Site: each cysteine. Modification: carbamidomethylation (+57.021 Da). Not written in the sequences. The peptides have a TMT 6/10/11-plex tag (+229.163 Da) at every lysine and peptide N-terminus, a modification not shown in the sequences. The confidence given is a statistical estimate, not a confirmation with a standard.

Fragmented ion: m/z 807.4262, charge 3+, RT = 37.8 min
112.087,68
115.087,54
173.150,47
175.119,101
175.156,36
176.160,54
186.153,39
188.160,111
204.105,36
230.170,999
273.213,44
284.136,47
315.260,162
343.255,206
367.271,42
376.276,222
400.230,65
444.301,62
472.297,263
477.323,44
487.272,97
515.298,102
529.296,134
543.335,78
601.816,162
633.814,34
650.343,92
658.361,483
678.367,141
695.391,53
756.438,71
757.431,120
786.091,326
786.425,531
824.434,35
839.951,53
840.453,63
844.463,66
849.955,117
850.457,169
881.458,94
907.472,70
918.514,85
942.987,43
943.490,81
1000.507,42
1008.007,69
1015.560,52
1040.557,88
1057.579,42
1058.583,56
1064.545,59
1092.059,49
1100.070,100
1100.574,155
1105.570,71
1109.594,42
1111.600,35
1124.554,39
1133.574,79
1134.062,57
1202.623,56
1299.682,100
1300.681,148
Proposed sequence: LEADVSGRPPPTM[+15.9949]EW[+31.9898]TK
Certainty: moderate, 75%
Other candidates: LEADVSGRPP[+15.9949]PTMEW[+31.9898]TK [very low, 5%]; LEADVSGRPPP[+15.9949]TMEW[+31.9898]TK [very low, 5%]
Source protein: Titin (Ttn, A2ASS6)
Precursor neutral mass: 2419.257 Da
Interpreted peaks for the leading candidate:
| m/z | ion |
|---|---|
| 112.087 | immonium R-17 |
| 230.170 | intact tag |
| 315.260 | a1 |
| 343.255 | b1 |
| 376.276 | y1 |
| 400.230 | int VSGR |
| 444.301 | a2 |
| 472.297 | b2 |
| 477.323 | y2 |
| 529.296 | b8^2 |
| 543.335 | b3 |
| 601.816 | y8-64^2 |
| 633.814 | y8^2 |
| 658.361 | b4 |
| 678.367 | y3-17 |
| 695.391 | y3 |
| 757.431 | b5 |
| 786.091 | precursor-64^3 |
| 786.425 | precursor-64^3+i |
| 824.434 | y4 |
| 844.463 | b6 |
| 907.472 | y5-64 |
| 1040.557 | b8-17 |
| 1057.579 | b8 |
| 1105.570 | y7-64 |
| 1202.623 | y8-64 |
| 1299.682 | y9-64 |
| 1300.681 | y9-64+i |

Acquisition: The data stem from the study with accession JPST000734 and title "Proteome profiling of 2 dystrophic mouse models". Sample source (organism): Mus musculus. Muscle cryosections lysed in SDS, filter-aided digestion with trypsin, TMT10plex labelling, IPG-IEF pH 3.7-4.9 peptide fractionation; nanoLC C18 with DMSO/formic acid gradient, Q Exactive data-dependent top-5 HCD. The sample: strain: C57BL/6 background; material: tibialis anterior muscle; health: mixed: healthy and Duchenne muscular dystrophy models; time: 80 weeks of age; multiplexed genotypes: wild type, mdx, mdx52 (3 mice each); fraction: IEF fraction 49. Proteolytic enzyme: trypsin. Acquisition details: instrument Q Exactive, fragmentation HCD.